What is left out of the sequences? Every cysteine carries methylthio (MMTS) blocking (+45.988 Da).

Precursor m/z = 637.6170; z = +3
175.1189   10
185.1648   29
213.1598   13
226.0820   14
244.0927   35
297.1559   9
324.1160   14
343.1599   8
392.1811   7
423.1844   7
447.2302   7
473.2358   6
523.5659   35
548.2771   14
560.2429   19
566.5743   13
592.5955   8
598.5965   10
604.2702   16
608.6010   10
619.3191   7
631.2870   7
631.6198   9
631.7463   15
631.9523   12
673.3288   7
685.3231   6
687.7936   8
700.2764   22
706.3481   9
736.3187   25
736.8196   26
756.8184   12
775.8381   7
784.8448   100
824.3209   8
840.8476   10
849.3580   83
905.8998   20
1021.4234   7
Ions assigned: 685.32 is y6 | 687.79 is y13++ | 736.32 is y14++ | 784.84 is y15++ | 523.57 is y15+++ | 244.09 is b2 | 343.16 is b3 | 775.84 is y15-H2O++ | 226.08 is b2-H2O | 423.18 is b4-NH3 | 673.33 is b7-H2O | 631.62 is p-H2O+++ | 631.95 is p-H2O+++ isotope | 736.82 is y14++ isotope
Suggested sequence: ENVPPGPEACSVHQEGSK
Confidence in the match: 90%
Also possible: none in contention
Molecular formula: C78H123N23O29S2
Error: -0.4 ppm
Explained intensity: 44%
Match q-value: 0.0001
Organism: Mus musculus

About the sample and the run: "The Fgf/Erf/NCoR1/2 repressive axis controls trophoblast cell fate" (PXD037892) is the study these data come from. Taxonomy: Mus musculus. Sample conditions: strain: TSGFP trophoblast stem cell line; material: trophoblast stem cells; genotype: Tbl1x-3xFlag overexpression; treatment: PD0325901; dose: 3 µM; extract: anti-FLAG co-immunoprecipitation of nuclear extract, on-bead digest; method: Orbitrap Fusion Lumos. Protease for the digest: trypsin. MS/MS fragmentation: HCD.